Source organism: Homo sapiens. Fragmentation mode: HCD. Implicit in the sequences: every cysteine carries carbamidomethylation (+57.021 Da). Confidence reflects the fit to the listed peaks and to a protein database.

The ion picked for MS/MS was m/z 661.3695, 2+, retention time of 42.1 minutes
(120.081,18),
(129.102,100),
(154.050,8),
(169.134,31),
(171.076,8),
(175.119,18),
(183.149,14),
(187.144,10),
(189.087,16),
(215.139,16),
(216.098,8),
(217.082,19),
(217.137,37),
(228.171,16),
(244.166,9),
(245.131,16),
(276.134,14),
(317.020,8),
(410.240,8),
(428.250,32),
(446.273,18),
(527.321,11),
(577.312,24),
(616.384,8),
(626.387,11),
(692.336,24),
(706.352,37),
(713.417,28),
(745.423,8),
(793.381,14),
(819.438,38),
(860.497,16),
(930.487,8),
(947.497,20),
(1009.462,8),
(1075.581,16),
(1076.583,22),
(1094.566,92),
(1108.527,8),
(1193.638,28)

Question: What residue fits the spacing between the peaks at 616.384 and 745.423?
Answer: Here the gap is 129.039, a match for glutamate (E) with its residue mass of 129.043.

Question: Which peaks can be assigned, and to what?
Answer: 175.119 -> y1; 446.273 -> y4; 577.312 -> y5; 706.352 -> y6; 819.438 -> y7; 947.497 -> y8; 1094.566 -> y9; 1193.638 -> y10; 228.171 -> b2; 616.384 -> b5; 745.423 -> b6; 120.081 -> imm F

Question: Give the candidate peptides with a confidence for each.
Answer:
1. KVFQLEMGLTR 99%

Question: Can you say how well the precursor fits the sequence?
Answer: The m/z calculates to 661.3685, so the error is +1.6 ppm.